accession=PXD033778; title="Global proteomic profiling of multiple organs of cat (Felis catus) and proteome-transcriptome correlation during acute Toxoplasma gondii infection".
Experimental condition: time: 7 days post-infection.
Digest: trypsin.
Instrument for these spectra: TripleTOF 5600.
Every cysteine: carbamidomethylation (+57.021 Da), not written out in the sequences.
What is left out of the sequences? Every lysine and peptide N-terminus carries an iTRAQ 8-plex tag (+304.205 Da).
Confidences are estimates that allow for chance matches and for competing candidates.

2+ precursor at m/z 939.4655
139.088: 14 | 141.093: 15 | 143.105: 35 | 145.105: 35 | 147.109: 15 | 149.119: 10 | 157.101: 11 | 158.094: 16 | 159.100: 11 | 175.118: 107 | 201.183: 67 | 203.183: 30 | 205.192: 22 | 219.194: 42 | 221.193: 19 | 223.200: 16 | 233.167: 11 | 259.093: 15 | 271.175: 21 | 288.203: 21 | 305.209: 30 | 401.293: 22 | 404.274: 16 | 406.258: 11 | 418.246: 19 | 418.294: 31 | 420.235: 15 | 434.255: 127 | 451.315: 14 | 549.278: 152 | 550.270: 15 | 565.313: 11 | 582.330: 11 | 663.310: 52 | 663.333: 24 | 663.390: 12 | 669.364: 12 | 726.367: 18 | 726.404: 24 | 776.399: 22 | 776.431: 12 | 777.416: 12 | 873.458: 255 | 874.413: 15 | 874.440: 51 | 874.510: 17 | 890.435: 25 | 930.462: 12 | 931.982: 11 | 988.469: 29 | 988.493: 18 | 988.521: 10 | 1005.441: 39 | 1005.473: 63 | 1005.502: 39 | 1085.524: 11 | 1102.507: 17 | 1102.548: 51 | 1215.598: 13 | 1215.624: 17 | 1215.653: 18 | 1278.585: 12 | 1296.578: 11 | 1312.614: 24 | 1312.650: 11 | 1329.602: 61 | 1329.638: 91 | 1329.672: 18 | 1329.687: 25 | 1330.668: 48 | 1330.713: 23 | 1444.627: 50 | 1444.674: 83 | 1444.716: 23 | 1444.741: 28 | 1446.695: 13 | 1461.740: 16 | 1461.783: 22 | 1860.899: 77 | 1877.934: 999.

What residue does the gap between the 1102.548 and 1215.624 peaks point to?
Delta = 113.076; match: leucine or isoleucine (L/I) (residue mass 113.084).

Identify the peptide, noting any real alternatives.
EDNLNDFGSFFLR
Conf.: near certain, 99%
Alternatives: none in contention

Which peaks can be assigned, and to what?
158.094 y1-NH3 | 175.118 y1 | 271.175 y2-NH3 | 288.203 y2 | 305.209 tag ion | 406.258 a1 | 418.246 y3-NH3 | 434.255 b1 | 549.278 b2 | 565.313 y4-NH3 | 582.330 y4 | 663.333 b3 | 669.364 y5 | 726.404 y6 | 776.399 b4 | 873.458 y7 | 890.435 b5 | 930.462 p-H2O²⁺ | 988.469 b6-NH3 | 988.493 y8 | 1005.473 b6 | 1085.524 y9-NH3 | 1102.548 y9 | 1215.624 y10 | 1278.585 b9-H2O | 1296.578 b9 | 1312.614 y11-NH3 | 1329.672 y11 | 1444.674 y12 | 1877.934 p

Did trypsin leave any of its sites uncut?
No missed cleavages.

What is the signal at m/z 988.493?
For m/z 988.493, the assignment is y8: the last 8 residues (DFGSFFLR), charge 1+.

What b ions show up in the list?
b1, b2, b3, b4, b5, b6 and b9.